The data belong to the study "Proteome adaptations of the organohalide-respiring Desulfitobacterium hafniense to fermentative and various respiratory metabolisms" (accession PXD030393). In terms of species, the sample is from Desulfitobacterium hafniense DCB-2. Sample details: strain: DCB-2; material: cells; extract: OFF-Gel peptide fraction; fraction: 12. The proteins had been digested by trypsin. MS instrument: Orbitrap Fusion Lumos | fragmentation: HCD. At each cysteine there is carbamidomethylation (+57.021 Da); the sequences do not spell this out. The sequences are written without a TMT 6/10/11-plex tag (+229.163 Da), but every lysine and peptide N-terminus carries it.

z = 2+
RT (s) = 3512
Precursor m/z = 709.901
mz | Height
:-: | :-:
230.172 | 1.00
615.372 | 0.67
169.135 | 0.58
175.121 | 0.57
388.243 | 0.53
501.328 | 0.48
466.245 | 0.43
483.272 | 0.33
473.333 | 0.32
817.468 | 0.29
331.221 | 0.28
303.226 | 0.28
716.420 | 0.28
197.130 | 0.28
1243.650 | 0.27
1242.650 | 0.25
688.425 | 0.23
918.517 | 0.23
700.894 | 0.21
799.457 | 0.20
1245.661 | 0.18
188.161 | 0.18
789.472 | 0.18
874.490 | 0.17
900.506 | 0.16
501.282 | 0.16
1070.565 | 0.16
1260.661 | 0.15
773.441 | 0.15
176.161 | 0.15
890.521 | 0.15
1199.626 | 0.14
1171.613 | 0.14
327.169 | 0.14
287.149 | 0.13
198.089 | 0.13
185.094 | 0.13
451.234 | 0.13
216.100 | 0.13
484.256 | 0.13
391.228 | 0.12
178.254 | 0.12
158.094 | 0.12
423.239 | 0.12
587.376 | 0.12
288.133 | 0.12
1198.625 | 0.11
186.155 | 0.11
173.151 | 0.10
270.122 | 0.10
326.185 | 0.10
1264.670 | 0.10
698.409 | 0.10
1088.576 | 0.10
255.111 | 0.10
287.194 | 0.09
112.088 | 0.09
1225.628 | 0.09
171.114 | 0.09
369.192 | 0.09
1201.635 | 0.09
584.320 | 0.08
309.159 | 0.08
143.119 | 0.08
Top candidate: TGLNTTTP[Oxidation]VNR
Confidence: 50%
Competing matches: anything else (50%)
Measured neutral mass: 1417.787 Da
Interpreted peaks: {"112.088": "R-NH3 immonium", "143.119": "int. GL-CO", "158.094": "y1-NH3", "171.114": "int. GL", "175.121": "y1", "198.089": "int. NT-H2O", "216.100": "int. NT", "230.172": "whole tag", "303.226": "a1", "327.169": "int. P[Oxidation]VN", "331.221": "b1", "388.243": "b2", "473.333": "a3", "483.272": "y4-H2O", "484.256": "y4-NH3", "501.282": "y4", "501.328": "b3", "584.320": "y5-H2O", "587.376": "a4", "615.372": "b4", "688.425": "a5", "698.409": "b5-H2O", "700.894": "prec-H2O²⁺", "716.420": "b5", "789.472": "a6", "799.457": "b6-H2O", "817.468": "b6", "890.521": "a7", "900.506": "b7-H2O", "918.517": "b7", "1070.565": "y10-H2O", "1088.576": "y10"}